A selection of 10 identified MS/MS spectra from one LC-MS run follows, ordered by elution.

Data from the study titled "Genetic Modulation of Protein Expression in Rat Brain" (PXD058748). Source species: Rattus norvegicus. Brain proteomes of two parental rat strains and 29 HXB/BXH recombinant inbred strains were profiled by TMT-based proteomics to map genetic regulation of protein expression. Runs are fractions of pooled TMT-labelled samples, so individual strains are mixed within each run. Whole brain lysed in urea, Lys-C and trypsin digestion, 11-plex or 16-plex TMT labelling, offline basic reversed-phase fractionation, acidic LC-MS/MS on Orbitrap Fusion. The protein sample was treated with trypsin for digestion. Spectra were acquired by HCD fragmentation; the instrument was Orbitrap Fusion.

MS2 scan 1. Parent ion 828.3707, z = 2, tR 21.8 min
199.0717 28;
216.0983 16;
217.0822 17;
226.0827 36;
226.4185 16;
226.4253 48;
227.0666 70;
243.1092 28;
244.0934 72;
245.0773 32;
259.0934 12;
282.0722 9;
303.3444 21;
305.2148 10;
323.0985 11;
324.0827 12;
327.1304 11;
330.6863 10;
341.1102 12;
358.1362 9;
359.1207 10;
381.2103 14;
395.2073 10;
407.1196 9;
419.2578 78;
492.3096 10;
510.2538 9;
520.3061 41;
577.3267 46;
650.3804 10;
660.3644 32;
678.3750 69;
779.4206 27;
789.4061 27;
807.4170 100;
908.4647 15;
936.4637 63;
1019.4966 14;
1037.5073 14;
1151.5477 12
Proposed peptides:
1. [TMTpro]-NTGTEETNQDEN 99%
Mods: a TMTpro tag on the N-terminus
Calculated monoisotopic mass: 1654.7243 Da
Cleavages seen: 8 of 11
Source protein: Guanylate cyclase soluble subunit beta-1 (Gucy1b1, P20595)
Observed mass: 1654.727 Da
Order not fixed by the main ion series: Q9-N12
Peak identities:
199.0717 28 none;
216.0983 16 internal TN;
217.0822 17 none;
226.0827 36 none;
226.4185 16 none;
226.4253 48 none;
227.0666 70 none;
243.1092 28 internal NQ;
244.0934 72 y2-H2O;
245.0773 32 y2-NH3;
259.0934 12 internal EE;
282.0722 9 none;
303.3444 21 none;
305.2148 10 tag ion;
323.0985 11 none;
324.0827 12 none;
327.1304 11 none;
330.6863 10 none;
341.1102 12 none;
358.1362 9 internal NQD;
359.1207 10 y3-H2O;
381.2103 14 none;
395.2073 10 none;
407.1196 9 none;
419.2578 78 b1;
492.3096 10 a2;
510.2538 9 none;
520.3061 41 b2;
577.3267 46 b3;
650.3804 10 a4;
660.3644 32 b4-H2O;
678.3750 69 b4;
779.4206 27 a5;
789.4061 27 b5-H2O;
807.4170 100 b5;
908.4647 15 a6;
936.4637 63 b6;
1019.4966 14 b7-H2O;
1037.5073 14 b7;
1151.5477 12 b8

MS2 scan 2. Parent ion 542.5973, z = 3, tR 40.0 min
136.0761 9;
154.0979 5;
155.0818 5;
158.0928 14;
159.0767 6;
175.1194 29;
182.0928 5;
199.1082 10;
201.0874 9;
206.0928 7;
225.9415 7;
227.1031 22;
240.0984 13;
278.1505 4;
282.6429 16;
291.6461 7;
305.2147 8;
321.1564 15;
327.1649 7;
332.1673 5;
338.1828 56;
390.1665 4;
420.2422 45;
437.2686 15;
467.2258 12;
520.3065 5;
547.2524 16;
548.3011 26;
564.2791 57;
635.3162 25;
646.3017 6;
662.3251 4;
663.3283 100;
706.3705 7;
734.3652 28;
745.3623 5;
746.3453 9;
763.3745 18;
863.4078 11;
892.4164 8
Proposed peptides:
1. [TMTpro]-DQDAEQAPEYR 99%
Mods: a TMTpro tag on the N-terminus
Calculated monoisotopic mass: 1624.7654 Da
Cleavages seen: 10 of 10
Source protein: Myelin-oligodendrocyte glycoprotein (Mog, Q63345)
Observed mass: 1624.770 Da
Order not fixed by the main ion series: none
Peak identities:
136.0761 9 imm(Y);
154.0979 5 none;
155.0818 5 none;
158.0928 14 y1-NH3;
159.0767 6 none;
175.1194 29 y1;
182.0928 5 none;
199.1082 10 internal PE-CO;
201.0874 9 internal AE;
206.0928 7 none;
225.9415 7 none;
227.1031 22 internal PE;
240.0984 13 none;
278.1505 4 none;
282.6429 16 y4++;
291.6461 7 none;
305.2147 8 tag ion;
321.1564 15 y2-NH3;
327.1649 7 none;
332.1673 5 none;
338.1828 56 y2;
390.1665 4 internal PEY;
420.2422 45 b1;
437.2686 15 none;
467.2258 12 y3;
520.3065 5 a2;
547.2524 16 y4-NH3;
548.3011 26 b2;
564.2791 57 y4;
635.3162 25 y5;
646.3017 6 b3-NH3;
662.3251 4 none;
663.3283 100 b3;
706.3705 7 a4;
734.3652 28 b4;
745.3623 5 y6-H2O;
746.3453 9 y6-NH3;
763.3745 18 y6;
863.4078 11 b5;
892.4164 8 y7

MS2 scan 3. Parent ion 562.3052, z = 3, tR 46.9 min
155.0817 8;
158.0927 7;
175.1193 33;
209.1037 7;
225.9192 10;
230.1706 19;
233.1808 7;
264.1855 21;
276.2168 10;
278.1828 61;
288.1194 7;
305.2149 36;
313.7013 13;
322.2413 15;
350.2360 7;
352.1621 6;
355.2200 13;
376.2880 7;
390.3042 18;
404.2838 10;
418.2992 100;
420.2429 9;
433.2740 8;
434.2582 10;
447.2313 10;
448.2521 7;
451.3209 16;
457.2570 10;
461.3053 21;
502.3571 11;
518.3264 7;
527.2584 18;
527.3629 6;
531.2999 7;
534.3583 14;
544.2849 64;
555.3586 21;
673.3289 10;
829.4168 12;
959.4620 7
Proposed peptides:
1. [TMTpro]-LHATEGVEPGSQR 99%
Mods: a TMTpro tag on the N-terminus
Calculated monoisotopic mass: 1683.8865 Da
Cleavages seen: 9 of 12
Source protein: Ubiquitin domain containing 2 (Ubtd2, F1LVF9)
Observed mass: 1683.894 Da
Order not fixed by the main ion series: T4-E5, G10-Q12
Peak identities:
155.0817 8 internal PG;
158.0927 7 y1-NH3;
175.1193 33 y1;
209.1037 7 internal HA;
225.9192 10 none;
230.1706 19 none;
233.1808 7 none;
264.1855 21 none;
276.2168 10 none;
278.1828 61 b2++;
288.1194 7 internal TEG;
305.2149 36 tag ion;
313.7013 13 b3++;
322.2413 15 none;
350.2360 7 none;
352.1621 6 none;
355.2200 13 b4-H2O++;
376.2880 7 none;
390.3042 18 a1;
404.2838 10 none;
418.2992 100 b1;
420.2429 9 none;
433.2740 8 none;
434.2582 10 none;
447.2313 10 y4;
448.2521 7 b6-H2O++;
451.3209 16 none;
457.2570 10 b6++;
461.3053 21 none;
502.3571 11 none;
518.3264 7 none;
527.2584 18 y5-NH3;
527.3629 6 a2;
531.2999 7 none;
534.3583 14 none;
544.2849 64 y5;
555.3586 21 b2;
673.3289 10 y6;
829.4168 12 y8;
959.4620 7 none

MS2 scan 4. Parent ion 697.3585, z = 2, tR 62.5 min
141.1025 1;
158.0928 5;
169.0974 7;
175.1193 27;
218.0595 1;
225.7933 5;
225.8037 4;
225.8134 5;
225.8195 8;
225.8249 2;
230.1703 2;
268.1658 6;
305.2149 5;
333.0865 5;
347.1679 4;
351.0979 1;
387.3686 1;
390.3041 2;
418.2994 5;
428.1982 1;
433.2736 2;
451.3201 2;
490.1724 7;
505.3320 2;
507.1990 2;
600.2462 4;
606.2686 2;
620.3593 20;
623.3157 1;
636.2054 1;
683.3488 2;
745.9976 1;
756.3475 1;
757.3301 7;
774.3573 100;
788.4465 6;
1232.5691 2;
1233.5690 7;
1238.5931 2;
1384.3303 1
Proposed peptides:
1. [TMTpro]-LSDPAVC[Carbamidomethyl]GDR 99%
Mods: a TMTpro tag on the N-terminus and carbamidomethylation on C7
Calculated monoisotopic mass: 1392.6992 Da
Cleavages seen: 7 of 9
Source protein: Syntaphilin (Snph, B5DF41)
Observed mass: 1392.702 Da
Order not fixed by the main ion series: P4-A5, G8-D9
Peak identities:
141.1025 1 internal PA-CO;
158.0928 5 y1-NH3;
169.0974 7 internal PA;
175.1193 27 y1;
218.0595 1 internal C[Carbamidomethyl]G;
225.7933 5 none;
225.8037 4 none;
225.8134 5 none;
225.8195 8 none;
225.8249 2 none;
230.1703 2 none;
268.1658 6 internal PAV;
305.2149 5 tag ion;
333.0865 5 internal C[Carbamidomethyl]GD;
347.1679 4 y3;
351.0979 1 none;
387.3686 1 none;
390.3041 2 a1;
418.2994 5 b1;
428.1982 1 internal PAVC[Carbamidomethyl];
433.2736 2 none;
451.3201 2 none;
490.1724 7 y4-NH3;
505.3320 2 b2;
507.1990 2 y4;
600.2462 4 internal PAVC[Carbamidomethyl]GD;
606.2686 2 y5;
620.3593 20 b3;
623.3157 1 none;
636.2054 1 none;
683.3488 2 none;
745.9976 1 none;
756.3475 1 y7-H2O;
757.3301 7 y7-NH3;
774.3573 100 y7;
788.4465 6 b5;
1232.5691 2 none;
1233.5690 7 none;
1238.5931 2 none;
1384.3303 1 none

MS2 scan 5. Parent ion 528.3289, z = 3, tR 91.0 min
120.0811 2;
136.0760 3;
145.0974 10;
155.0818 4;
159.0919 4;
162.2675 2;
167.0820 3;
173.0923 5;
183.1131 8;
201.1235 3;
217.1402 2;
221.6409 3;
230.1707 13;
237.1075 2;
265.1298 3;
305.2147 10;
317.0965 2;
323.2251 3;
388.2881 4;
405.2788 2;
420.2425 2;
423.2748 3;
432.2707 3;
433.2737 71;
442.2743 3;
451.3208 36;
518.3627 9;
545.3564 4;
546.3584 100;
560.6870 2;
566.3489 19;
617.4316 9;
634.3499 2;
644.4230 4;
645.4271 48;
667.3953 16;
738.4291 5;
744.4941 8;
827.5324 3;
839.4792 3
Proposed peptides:
1. [TMTpro]-QLVVTATDK[TMTpro] 99%
Mods: a TMTpro tag on the N-terminus and a TMTpro tag on K9
Calculated monoisotopic mass: 1581.9587 Da
Cleavages seen: 8 of 8
Source protein: Rho GTPase-activating protein 5 (Arhgap5, A6HBI5)
Observed mass: 1581.965 Da
Order not fixed by the main ion series: none
Peak identities:
120.0811 2 none;
136.0760 3 none;
145.0974 10 internal TA-CO;
155.0818 4 internal TA-H2O;
159.0919 4 none;
162.2675 2 none;
167.0820 3 none;
173.0923 5 internal TA;
183.1131 8 internal VT-H2O;
201.1235 3 internal VT;
217.1402 2 none;
221.6409 3 none;
230.1707 13 none;
237.1075 2 none;
265.1298 3 none;
305.2147 10 tag ion;
317.0965 2 none;
323.2251 3 none;
388.2881 4 none;
405.2788 2 a1;
420.2425 2 y5++;
423.2748 3 none;
432.2707 3 none;
433.2737 71 b1;
442.2743 3 none;
451.3208 36 y1;
518.3627 9 a2;
545.3564 4 none;
546.3584 100 b2;
560.6870 2 none;
566.3489 19 y2;
617.4316 9 a3;
634.3499 2 none;
644.4230 4 none;
645.4271 48 b3;
667.3953 16 y3;
738.4291 5 y4;
744.4941 8 b4;
827.5324 3 b5-H2O;
839.4792 3 y5

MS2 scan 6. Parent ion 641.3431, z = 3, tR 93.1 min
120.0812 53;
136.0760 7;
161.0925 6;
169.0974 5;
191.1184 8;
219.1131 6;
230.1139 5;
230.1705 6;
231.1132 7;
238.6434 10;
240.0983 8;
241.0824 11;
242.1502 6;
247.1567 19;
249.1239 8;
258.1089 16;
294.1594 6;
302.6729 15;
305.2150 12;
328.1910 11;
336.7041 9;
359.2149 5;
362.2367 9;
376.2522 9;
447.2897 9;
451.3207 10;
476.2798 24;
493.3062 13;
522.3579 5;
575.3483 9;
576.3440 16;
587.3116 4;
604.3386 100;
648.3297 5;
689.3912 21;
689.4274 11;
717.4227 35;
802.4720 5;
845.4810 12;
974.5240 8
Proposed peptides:
1. [TMTpro]-GGGQLGQESLC[Carbamidomethyl]SLGVR 90%
Mods: a TMTpro tag on the N-terminus and carbamidomethylation on C11
Calculated monoisotopic mass: 1921.0012 Da
Cleavages seen: 4 of 15
Source protein: Adenine DNA glycosylase (Mutyh, G3V8C1)
Observed mass: 1921.007 Da
Order not fixed by the main ion series: G6-R16
Peak identities:
120.0812 53 none;
136.0760 7 none;
161.0925 6 none;
169.0974 5 none;
191.1184 8 none;
219.1131 6 none;
230.1139 5 none;
230.1705 6 none;
231.1132 7 none;
238.6434 10 none;
240.0983 8 none;
241.0824 11 none;
242.1502 6 none;
247.1567 19 none;
249.1239 8 none;
258.1089 16 none;
294.1594 6 none;
302.6729 15 none;
305.2150 12 tag ion;
328.1910 11 none;
336.7041 9 none;
359.2149 5 none;
362.2367 9 b1;
376.2522 9 none;
447.2897 9 none;
451.3207 10 none;
476.2798 24 b3;
493.3062 13 none;
522.3579 5 none;
575.3483 9 none;
576.3440 16 a4;
587.3116 4 b4-NH3;
604.3386 100 b4;
648.3297 5 none;
689.3912 21 none;
689.4274 11 a5;
717.4227 35 b5;
802.4720 5 none;
845.4810 12 none;
974.5240 8 none

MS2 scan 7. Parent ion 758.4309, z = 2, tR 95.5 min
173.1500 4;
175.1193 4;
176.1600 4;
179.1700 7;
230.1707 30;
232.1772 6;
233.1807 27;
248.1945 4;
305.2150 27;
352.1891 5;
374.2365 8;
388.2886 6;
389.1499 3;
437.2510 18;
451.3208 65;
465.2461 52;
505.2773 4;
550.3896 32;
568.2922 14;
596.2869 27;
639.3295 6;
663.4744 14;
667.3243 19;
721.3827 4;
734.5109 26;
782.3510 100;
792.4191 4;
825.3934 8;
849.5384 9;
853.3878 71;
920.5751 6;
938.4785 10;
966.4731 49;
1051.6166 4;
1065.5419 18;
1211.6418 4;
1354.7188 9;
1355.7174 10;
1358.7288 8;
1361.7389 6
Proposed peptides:
1. [TMTpro]-C[Carbamidomethyl]MADALVK[TMTpro] 99%
Mods: a TMTpro tag on the N-terminus, carbamidomethylation on C1 and a TMTpro tag on K8
Calculated monoisotopic mass: 1514.8446 Da
Cleavages seen: 7 of 7
Source protein: MICOS complex subunit Mic10 (Micos10, B2RYW8)
Observed mass: 1514.847 Da
Order not fixed by the main ion series: none
Peak identities:
173.1500 4 none;
175.1193 4 none;
176.1600 4 none;
179.1700 7 none;
230.1707 30 none;
232.1772 6 none;
233.1807 27 none;
248.1945 4 none;
305.2150 27 tag ion;
352.1891 5 none;
374.2365 8 none;
388.2886 6 none;
389.1499 3 internal MADA;
437.2510 18 a1;
451.3208 65 y1;
465.2461 52 b1;
505.2773 4 none;
550.3896 32 y2;
568.2922 14 a2;
596.2869 27 b2;
639.3295 6 a3;
663.4744 14 y3;
667.3243 19 b3;
721.3827 4 none;
734.5109 26 y4;
782.3510 100 b4;
792.4191 4 none;
825.3934 8 a5;
849.5384 9 y5;
853.3878 71 b5;
920.5751 6 y6;
938.4785 10 a6;
966.4731 49 b6;
1051.6166 4 y7;
1065.5419 18 b7;
1211.6418 4 none;
1354.7188 9 none;
1355.7174 10 none;
1358.7288 8 none;
1361.7389 6 none

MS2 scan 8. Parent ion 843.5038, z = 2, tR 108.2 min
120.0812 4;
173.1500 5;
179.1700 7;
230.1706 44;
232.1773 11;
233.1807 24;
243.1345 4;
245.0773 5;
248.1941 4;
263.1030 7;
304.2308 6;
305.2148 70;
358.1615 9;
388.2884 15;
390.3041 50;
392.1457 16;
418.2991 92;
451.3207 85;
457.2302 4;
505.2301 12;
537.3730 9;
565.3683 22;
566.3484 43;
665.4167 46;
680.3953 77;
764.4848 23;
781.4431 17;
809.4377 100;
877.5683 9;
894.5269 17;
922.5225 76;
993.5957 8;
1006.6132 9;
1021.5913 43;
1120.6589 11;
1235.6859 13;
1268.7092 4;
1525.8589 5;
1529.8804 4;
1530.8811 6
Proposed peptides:
1. [TMTpro]-LFDELVVDK[TMTpro] 99%
Mods: a TMTpro tag on the N-terminus and a TMTpro tag on K9
Calculated monoisotopic mass: 1684.9897 Da
Cleavages seen: 8 of 8
Observed mass: 1684.993 Da
Order not fixed by the main ion series: none
Peak identities:
120.0812 4 imm(F);
173.1500 5 none;
179.1700 7 none;
230.1706 44 none;
232.1773 11 none;
233.1807 24 none;
243.1345 4 internal EL;
245.0773 5 internal DE;
248.1941 4 none;
263.1030 7 internal FD;
304.2308 6 none;
305.2148 70 tag ion;
358.1615 9 internal DEL;
388.2884 15 none;
390.3041 50 a1;
392.1457 16 internal FDE;
418.2991 92 b1;
451.3207 85 y1;
457.2302 4 internal DELV;
505.2301 12 internal FDEL;
537.3730 9 a2;
565.3683 22 b2;
566.3484 43 y2;
665.4167 46 y3;
680.3953 77 b3;
764.4848 23 y4;
781.4431 17 a4;
809.4377 100 b4;
877.5683 9 y5;
894.5269 17 a5;
922.5225 76 b5;
993.5957 8 a6;
1006.6132 9 y6;
1021.5913 43 b6;
1120.6589 11 b7;
1235.6859 13 b8;
1268.7092 4 y8;
1525.8589 5 none;
1529.8804 4 none;
1530.8811 6 none

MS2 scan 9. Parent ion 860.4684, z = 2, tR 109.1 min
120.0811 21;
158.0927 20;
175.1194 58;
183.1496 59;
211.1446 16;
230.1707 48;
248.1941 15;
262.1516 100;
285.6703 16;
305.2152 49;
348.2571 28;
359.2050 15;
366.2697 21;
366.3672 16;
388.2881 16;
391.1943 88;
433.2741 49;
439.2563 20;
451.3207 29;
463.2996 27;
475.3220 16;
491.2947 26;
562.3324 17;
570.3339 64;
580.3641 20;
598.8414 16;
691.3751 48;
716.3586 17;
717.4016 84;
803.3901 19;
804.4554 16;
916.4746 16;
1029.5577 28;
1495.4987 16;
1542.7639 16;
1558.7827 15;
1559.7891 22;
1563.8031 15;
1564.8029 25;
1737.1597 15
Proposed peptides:
1. [TMTpro]-WAELLSPLDESR 99%
Mods: a TMTpro tag on the N-terminus
Calculated monoisotopic mass: 1718.9164 Da
Cleavages seen: 9 of 11
Source protein: Proline rich 36 (Prr36, D3ZUH5)
Observed mass: 1718.922 Da
Order not fixed by the main ion series: P7-D9
Peak identities:
120.0811 21 none;
158.0927 20 y1-NH3;
175.1194 58 y1;
183.1496 59 none;
211.1446 16 none;
230.1707 48 none;
248.1941 15 none;
262.1516 100 y2;
285.6703 16 none;
305.2152 49 tag ion;
348.2571 28 none;
359.2050 15 none;
366.2697 21 none;
366.3672 16 none;
388.2881 16 none;
391.1943 88 y3;
433.2741 49 none;
439.2563 20 none;
451.3207 29 none;
463.2996 27 a1;
475.3220 16 none;
491.2947 26 b1;
562.3324 17 b2;
570.3339 64 none;
580.3641 20 none;
598.8414 16 none;
691.3751 48 b3;
716.3586 17 y6;
717.4016 84 none;
803.3901 19 y7;
804.4554 16 b4;
916.4746 16 y8;
1029.5577 28 y9;
1495.4987 16 none;
1542.7639 16 none;
1558.7827 15 none;
1559.7891 22 none;
1563.8031 15 none;
1564.8029 25 none;
1737.1597 15 none

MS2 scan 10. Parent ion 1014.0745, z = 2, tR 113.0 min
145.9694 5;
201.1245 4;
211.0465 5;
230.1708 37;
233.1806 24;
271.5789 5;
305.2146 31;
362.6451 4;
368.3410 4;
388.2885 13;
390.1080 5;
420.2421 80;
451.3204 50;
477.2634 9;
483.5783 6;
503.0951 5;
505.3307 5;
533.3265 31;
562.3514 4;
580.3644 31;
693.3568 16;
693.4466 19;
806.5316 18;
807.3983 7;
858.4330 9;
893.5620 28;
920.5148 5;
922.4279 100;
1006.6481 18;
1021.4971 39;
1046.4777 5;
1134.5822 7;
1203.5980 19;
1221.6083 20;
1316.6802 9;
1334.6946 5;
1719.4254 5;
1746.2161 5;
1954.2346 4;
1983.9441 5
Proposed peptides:
1. [TMTpro]-DIC[Carbamidomethyl]NDVLSLLEK[TMTpro] 99%
Mods: a TMTpro tag on the N-terminus, carbamidomethylation on C3 and a TMTpro tag on K12
Calculated monoisotopic mass: 2026.1266 Da
Cleavages seen: 11 of 11
Source protein: 14-3-3 protein zeta/delta (Ywhaz, P63102)
Observed mass: 2026.134 Da
Order not fixed by the main ion series: none
Peak identities:
145.9694 5 none;
201.1245 4 internal LS;
211.0465 5 none;
230.1708 37 none;
233.1806 24 none;
271.5789 5 none;
305.2146 31 tag ion;
362.6451 4 none;
368.3410 4 none;
388.2885 13 none;
390.1080 5 internal C[Carbamidomethyl]ND;
420.2421 80 b1;
451.3204 50 y1;
477.2634 9 none;
483.5783 6 none;
503.0951 5 none;
505.3307 5 a2;
533.3265 31 b2;
562.3514 4 y2-H2O;
580.3644 31 y2;
693.3568 16 b3;
693.4466 19 y3;
806.5316 18 y4;
807.3983 7 b4;
858.4330 9 none;
893.5620 28 y5;
920.5148 5 none;
922.4279 100 b5;
1006.6481 18 y6;
1021.4971 39 b6;
1046.4777 5 none;
1134.5822 7 b7;
1203.5980 19 b8-H2O;
1221.6083 20 b8;
1316.6802 9 b9-H2O;
1334.6946 5 b9;
1719.4254 5 none;
1746.2161 5 none;
1954.2346 4 none;
1983.9441 5 none